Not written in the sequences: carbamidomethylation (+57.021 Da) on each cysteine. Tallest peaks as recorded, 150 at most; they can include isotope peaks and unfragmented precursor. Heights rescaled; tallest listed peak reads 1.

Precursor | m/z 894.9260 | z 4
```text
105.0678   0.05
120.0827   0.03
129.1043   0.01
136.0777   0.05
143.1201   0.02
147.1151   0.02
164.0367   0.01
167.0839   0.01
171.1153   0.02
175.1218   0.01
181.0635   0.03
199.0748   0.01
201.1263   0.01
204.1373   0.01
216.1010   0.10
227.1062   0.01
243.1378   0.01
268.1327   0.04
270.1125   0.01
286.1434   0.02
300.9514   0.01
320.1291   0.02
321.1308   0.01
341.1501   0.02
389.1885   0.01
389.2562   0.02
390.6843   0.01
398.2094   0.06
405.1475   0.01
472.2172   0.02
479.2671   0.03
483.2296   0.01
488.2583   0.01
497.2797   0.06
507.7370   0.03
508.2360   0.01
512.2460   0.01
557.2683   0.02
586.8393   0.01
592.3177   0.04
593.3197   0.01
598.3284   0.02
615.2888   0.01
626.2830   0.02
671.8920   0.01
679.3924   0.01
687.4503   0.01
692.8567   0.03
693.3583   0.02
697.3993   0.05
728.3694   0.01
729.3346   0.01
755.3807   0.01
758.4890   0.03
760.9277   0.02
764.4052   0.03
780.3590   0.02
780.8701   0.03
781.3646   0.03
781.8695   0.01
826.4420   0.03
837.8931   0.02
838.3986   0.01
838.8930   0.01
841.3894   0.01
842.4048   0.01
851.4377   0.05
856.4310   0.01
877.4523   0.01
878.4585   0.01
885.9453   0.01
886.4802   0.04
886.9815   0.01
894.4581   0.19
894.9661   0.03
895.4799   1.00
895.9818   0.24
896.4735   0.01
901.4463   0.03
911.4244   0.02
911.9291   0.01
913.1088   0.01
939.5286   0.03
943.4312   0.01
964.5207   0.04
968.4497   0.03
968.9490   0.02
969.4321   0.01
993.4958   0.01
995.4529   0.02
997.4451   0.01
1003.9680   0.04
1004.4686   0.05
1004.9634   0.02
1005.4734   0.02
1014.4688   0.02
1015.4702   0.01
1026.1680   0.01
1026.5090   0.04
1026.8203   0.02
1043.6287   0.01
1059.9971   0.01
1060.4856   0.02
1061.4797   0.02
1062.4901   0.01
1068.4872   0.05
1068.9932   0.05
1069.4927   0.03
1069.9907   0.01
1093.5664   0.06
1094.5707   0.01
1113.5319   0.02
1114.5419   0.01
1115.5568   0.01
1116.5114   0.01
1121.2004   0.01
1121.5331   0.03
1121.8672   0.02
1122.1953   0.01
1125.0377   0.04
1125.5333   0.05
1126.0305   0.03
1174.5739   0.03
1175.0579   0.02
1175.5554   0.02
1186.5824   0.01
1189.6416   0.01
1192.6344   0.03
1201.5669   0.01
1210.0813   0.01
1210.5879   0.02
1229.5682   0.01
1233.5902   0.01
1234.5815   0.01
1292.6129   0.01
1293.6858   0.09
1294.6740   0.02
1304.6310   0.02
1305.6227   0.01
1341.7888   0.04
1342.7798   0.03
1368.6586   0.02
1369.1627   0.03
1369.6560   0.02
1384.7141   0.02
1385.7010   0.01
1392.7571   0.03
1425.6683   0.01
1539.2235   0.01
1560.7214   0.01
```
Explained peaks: 216.1010: b(2), 1125.5333: y(19)++ isotope, 1068.4872: y(18)++, 136.0777: imm(Y), 1004.4686: y(17)++ isotope, 1068.9932: y(18)++ isotope, 592.3177: y(5), 1125.0377: y(19)++, 1003.9680: y(17)++, 268.1327: internal PST-H2O, 968.4497: y(16)++, 1121.5331: y(30)+++ isotope, 120.0827: imm(F), 1174.5739: y(20)++, 1126.0305: y(19)++ 2nd isotope, 781.3646: y(13)++ isotope, 1069.4927: y(18)++ 2nd isotope, 780.8701: y(13)++, 1369.1627: y(24)++ isotope, 968.9490: y(16)++ isotope, 1368.6586: y(24)++, 341.1501: internal PEN, 911.4244: y(15)++, 1369.6560: y(24)++ 2nd isotope, 626.2830: internal PSTPEN, 1121.8672: y(30)+++ 2nd isotope, 147.1151: y(1), 1210.5879: y(21)++ isotope, 286.1434: internal PST, 995.4529: b(10), 837.8931: y(14)++, 1004.9634: y(17)++ 2nd isotope, 1005.4734: y(17)++ 3rd isotope, 1121.2004: y(30)+++, 1210.0813: y(21)++, 911.9291: y(15)++ isotope, 838.3986: y(14)++ isotope, 841.3894: b(8), 1116.5114: y(19)-NH3++, 483.2296: b(5)-H2O, 1069.9907: y(18)++ 3rd isotope, 199.0748: b(2)-NH3, 129.1043: y(1)-H2O, 1122.1953: y(30)+++ 3rd isotope, 389.1885: internal PYQ, 593.3197: y(5) isotope, 1560.7214: y(13), 1229.5682: b(12), 755.3807: y(6), 204.1373: y(2), 993.4958: y(8), 488.2583: internal PGYAV, 1201.5669: y(21)-NH3++, 838.8930: y(14)++ 2nd isotope, 856.4310: y(7), 781.8695: y(13)++ 2nd isotope, 512.2460: internal PSTPE, 1425.6683: y(25)++, 1292.6129: b(24)++
Leading candidate: SQPSTPENPGYAVIEANFNPAMHMHTYPYQGK
Conf.: 99%
Theoretical neutral mass: 3575.6238 Da
Precursor error: +14.3 ppm
Explained intensity: 29%
Backbone bonds with an ion: 19 of 31
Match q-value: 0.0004
From protein: Glutathione biosynthesis bifunctional protein GshAB (gshAB, A0A7Z8CXN3)
Position in protein: 708-739
Protein's organism: Carnobacterium divergens
Precursor neutral mass: 3575.675 Da
Order not shown by the fragments: S1-Q2, P3-E7, P9-G10, P20-M24, P28-Q30

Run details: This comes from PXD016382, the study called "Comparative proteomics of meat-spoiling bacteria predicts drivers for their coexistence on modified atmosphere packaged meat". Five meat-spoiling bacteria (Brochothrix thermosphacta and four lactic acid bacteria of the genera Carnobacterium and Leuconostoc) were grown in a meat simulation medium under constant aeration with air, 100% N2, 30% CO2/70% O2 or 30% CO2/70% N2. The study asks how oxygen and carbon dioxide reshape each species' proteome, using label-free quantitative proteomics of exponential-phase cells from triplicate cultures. Recorded for this sample: material: bacterial cells; medium: meat simulation medium; time: exponential growth phase. The proteins were cleaved with trypsin. Fragmentation was carried out by HCD, with Q Exactive HF-X as the instrument.